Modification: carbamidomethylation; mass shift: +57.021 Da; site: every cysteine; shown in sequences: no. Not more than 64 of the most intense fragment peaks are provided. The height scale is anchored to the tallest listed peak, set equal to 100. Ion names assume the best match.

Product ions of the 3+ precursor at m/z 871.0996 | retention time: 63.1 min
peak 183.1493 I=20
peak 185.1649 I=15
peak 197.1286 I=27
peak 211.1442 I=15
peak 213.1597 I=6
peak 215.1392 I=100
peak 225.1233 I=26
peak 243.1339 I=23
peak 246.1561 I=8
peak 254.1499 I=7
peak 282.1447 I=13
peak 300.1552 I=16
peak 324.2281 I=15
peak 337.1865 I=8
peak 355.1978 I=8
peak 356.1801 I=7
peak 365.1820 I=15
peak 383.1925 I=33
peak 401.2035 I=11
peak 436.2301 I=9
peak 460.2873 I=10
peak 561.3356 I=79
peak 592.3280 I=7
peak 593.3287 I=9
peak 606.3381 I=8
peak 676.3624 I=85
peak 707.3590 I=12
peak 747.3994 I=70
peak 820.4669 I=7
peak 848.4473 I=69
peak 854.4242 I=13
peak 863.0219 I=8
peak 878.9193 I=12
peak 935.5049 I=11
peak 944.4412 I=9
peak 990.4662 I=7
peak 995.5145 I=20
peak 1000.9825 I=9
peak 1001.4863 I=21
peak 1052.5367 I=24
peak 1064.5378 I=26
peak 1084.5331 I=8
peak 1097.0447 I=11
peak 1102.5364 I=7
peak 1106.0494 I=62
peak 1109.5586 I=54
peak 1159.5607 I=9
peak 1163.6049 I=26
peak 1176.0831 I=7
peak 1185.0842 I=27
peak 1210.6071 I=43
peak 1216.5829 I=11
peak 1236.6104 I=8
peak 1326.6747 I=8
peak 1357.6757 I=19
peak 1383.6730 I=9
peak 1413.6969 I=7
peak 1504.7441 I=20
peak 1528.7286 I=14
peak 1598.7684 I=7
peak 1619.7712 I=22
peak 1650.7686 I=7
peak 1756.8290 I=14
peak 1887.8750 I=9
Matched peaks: internal-PI-CO 183.1493 | internal-PI 211.1442 | a2 215.1392 | b2-H2O 225.1233 | b2 243.1339 | y2 246.1561 | b3-H2O 282.1447 | b3 300.1552 | internal-PII 324.2281 | b4-H2O 383.1925 | b4 401.2035 | y4 460.2873 | y5 561.3356 | internal-PIIMH 592.3280 | b6-H2O 593.3287 | y6 676.3624 | internal-PIIMHD 707.3590 | y7 747.3994 | y8 848.4473 | y16 2+ 878.9193 | y17 2+ 944.4412 | y9 995.5145 | y18 2+ 1000.9825 | y18 2+ isotope 1001.4863 | y10 1052.5367 | y20-H2O 2+ 1097.0447 | y20 2+ 1106.0494 | y11 1109.5586 | y22-H2O 2+ 1176.0831 | y22 2+ 1185.0842 | y12 1210.6071 | b11-H2O 1236.6104 | y13 1357.6757 | b12-H2O 1383.6730 | y14 1504.7441 | b15-H2O 1598.7684 | y15 1619.7712 | y16 1756.8290 | y17 1887.8750
Best candidate: EIGTPIIMHDFFTGGFTAN(deam)TTLAR
Reliability: secure, 99%
Could also be: none in contention
Modifications: deamidation on N19
Theoretical neutral mass: 2610.2788 Da
Precursor mass error: -0.7 ppm
Intensity explained: 79%
Backbone bonds with an ion: 19 of 23
Protein match: Ribulose bisphosphate carboxylase large chain (cbbL, P54205)
Protein's organism: Synechocystis sp.

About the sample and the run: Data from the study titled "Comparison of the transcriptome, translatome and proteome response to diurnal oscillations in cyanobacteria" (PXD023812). The sample was sourced from Synechocystis sp. PCC 6803 substr. GT-I. The sample: strain: PCC 6803 substrain GT-I; material: cells; medium: BG-11; setting: turbidostat photobioreactor, artificial day-night light regime, 7% CO2. The protease here was trypsin. For these measurements the instrument was Q Exactive HF and fragmentation was done by HCD.